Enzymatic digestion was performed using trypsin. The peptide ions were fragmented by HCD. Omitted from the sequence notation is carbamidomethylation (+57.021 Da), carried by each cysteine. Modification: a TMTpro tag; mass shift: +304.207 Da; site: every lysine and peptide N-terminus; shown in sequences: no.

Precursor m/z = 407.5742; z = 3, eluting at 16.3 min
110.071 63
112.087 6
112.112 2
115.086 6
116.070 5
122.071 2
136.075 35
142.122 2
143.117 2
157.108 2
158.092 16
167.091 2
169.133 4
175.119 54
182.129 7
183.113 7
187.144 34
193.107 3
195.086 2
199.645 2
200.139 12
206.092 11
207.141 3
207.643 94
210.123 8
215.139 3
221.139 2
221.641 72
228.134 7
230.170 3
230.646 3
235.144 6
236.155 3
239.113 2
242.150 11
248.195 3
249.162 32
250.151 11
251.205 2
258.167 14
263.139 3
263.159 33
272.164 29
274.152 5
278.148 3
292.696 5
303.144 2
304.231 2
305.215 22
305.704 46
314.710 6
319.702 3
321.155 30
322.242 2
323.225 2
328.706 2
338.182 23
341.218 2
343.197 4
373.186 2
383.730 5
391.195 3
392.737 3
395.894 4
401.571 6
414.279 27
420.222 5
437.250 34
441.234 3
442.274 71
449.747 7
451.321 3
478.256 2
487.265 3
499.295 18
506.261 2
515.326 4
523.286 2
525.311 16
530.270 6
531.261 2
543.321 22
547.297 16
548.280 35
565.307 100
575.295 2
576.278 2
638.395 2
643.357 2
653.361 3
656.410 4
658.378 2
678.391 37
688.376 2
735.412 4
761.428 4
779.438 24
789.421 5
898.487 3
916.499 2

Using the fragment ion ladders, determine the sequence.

The precursor at m/z 407.5742 with charge 3+ has a neutral mass of 1219.701 Da.

y ions read from the C-terminal end; the starting point is water plus a proton (19.018):
y1 175.119: +156.101 = R
y2 338.182: +163.063 = Y
y3 437.250: +99.068 = V
y4 565.307: +128.057 = Q
y5 678.391: +113.084 = L/I
y6 779.438: +101.047 = T
From: last y ion; to: whole peptide (MH+); difference: 441.27 = H with the terminal +304.21

b series, read from the N-terminus, beginning at a proton (1.007):
b1 442.274: +441.267 = H with the terminal +304.21
b2 543.321: +101.047 = T
b3 656.410: +113.089 = L/I

The match is the peptide HTIQVYR. Its calculated mass is 1219.700 Da. The mass differences alone cannot distinguish L from I.

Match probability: 99%
Peak assignments: 175.119 y1, 338.182 y2, 437.250 y3, 565.307 y4, 678.391 y5, 779.438 y6, 442.274 b1, 221.641 b1^2, 543.321 b2, 272.164 b2^2, 656.410 b3, 328.706 b3^2, 392.737 b4^2, 157.108 y1-H2O, 158.092 y1-NH3, 321.155 y2-NH3, 420.222 y3-NH3, 547.297 y4-H2O, 548.280 y4-NH3, 761.428 y6-H2O, 525.311 b2-H2O, 263.159 b2-H2O^2, 638.395 b3-H2O, 319.702 b3-H2O^2, 383.730 b4-H2O^2, 414.279 a1, 515.326 a2, 401.571 p-H2O^3, 187.144 internal TI-CO, 200.139 internal QV-CO, 215.139 internal TI, 228.134 internal QV, 235.144 internal VY-CO, 242.150 internal IQ, 263.139 internal VY, 341.218 internal IQV, 343.197 internal TIQ, 391.195 internal QVY, 110.071 imm(H), 112.087 imm(R-NH3), 136.075 imm(Y), 305.215 cleaved tag